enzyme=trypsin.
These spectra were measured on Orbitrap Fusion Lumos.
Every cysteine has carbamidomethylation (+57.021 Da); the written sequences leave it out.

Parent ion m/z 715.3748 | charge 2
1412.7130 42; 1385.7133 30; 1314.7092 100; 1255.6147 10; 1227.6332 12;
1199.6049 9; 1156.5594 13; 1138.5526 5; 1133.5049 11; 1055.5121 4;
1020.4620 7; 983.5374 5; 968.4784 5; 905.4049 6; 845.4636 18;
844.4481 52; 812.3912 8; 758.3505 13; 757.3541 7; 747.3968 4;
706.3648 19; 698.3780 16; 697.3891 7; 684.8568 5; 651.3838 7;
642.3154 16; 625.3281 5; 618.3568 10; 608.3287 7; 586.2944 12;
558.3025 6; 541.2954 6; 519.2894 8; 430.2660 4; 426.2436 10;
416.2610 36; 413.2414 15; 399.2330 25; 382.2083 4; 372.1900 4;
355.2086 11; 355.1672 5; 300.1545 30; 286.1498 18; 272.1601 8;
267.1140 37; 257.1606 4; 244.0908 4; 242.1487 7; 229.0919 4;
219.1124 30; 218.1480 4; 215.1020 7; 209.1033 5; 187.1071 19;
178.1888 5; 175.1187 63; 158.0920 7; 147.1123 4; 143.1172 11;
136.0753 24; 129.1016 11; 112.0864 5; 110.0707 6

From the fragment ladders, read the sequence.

Precursor at m/z 715.3748 and 2+, hence neutral mass 1428.735 Da.

y series, read from the C-terminus, starting from water plus a proton (19.018):
y1 175.1187: +156.1009 = R
y ion 519.2894: +344.1707 = a gap of unknown composition
y ion 618.3568: +99.0674 = V
y ion 747.3968: +129.0400 = E
y ion 844.4481: +97.0513 = P
y ion 1314.7092: +470.2611 = a gap of unknown composition
Going from the last y ion to the whole peptide (MH+): 115.03 = D

In the b series, reading runs from the N-terminus and begins at a proton (1.007):
b2 215.1020: +214.0947 = possibly D + V (order not shown)
b ion 586.2944: +371.1924 = a gap of unknown composition
b ion 812.3912: +226.0968 = possibly E + P (order not shown)
b ion 968.4784: +156.0872 = possibly R, or G + V (order not shown)
b ion 1055.5121: +87.0337 = S
b ion 1156.5594: +101.0473 = T
b ion 1255.6147: +99.0553 = V
Between the last b ion and the whole peptide (MH+ - H2O): 156.12 = R

The complement of y 1314.7092 lies 99.06 from b 215.1020: V
The complement of y 519.2894 lies 57.02 from b 968.4784: G

That gives DV(371.1924 Da)PEVGSTVR; these steps do not settle the rest.

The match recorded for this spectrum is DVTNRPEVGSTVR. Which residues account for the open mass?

TNR weighs 371.192, for the gap of 371.1924.
Its calculated mass is 1428.732 Da, and the precursor gives 1428.735.

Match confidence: 99%
Fragment assignments: {"175.12": "y1", "519.29": "y5", "618.36": "y6", "747.40": "y7", "844.45": "y8", "608.33": "y11^2", "1314.71": "y12", "215.10": "b2", "586.29": "b5", "812.39": "b7", "968.48": "b9", "1055.51": "b10", "1156.56": "b11", "1255.61": "b12", "158.09": "y1-17", "257.16": "y2-17", "983.54": "y9-17", "1138.55": "b11-18", "187.11": "a2", "558.30": "a5", "1227.63": "a12", "706.36": "precursor-18^2", "112.09": "R-17 immonium"}